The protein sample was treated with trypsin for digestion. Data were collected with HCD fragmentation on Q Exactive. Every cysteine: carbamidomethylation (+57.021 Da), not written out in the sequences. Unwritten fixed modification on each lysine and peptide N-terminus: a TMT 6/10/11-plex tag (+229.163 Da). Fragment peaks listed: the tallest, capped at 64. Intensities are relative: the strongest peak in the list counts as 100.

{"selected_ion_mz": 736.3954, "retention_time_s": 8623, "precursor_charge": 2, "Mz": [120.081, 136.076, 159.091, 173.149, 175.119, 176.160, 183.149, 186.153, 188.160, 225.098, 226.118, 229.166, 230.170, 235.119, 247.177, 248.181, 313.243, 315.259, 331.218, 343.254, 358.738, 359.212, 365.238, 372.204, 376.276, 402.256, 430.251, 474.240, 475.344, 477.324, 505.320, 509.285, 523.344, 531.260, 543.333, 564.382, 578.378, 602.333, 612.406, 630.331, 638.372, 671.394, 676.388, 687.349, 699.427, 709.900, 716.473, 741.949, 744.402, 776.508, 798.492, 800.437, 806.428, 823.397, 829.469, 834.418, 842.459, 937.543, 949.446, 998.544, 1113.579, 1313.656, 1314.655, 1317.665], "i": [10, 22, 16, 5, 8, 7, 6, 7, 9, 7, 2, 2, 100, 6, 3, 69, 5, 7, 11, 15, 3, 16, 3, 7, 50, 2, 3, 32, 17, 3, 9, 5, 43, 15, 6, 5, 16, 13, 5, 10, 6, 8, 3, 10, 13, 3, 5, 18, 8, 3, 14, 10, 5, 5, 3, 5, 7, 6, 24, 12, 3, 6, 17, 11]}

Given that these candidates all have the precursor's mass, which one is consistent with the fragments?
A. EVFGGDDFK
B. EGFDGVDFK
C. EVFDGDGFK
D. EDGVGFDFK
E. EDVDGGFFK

D; EDGVGFDFK. Number of matched b and y ions: 7 for A, 7 for B, 5 for C, 13 for D and 7 for E.

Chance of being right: 99%
Fragment annotation: cleaved tag = 230.170 | y_1 = 376.276 | y_2 = 523.344 | b_2 = 474.240 | b_7 = 949.446 | b_1 = 359.212 | b_3 = 531.260 | a_4 = 602.333 | y_7 = 998.544 | a_1 = 331.218 | Imm-F = 120.081 | b_4 = 630.331 | b_5 = 687.349 | y_5 = 842.459 | y_3 = 638.372 | b_6 = 834.418 | a_6 = 806.428 | y_8 = 1113.579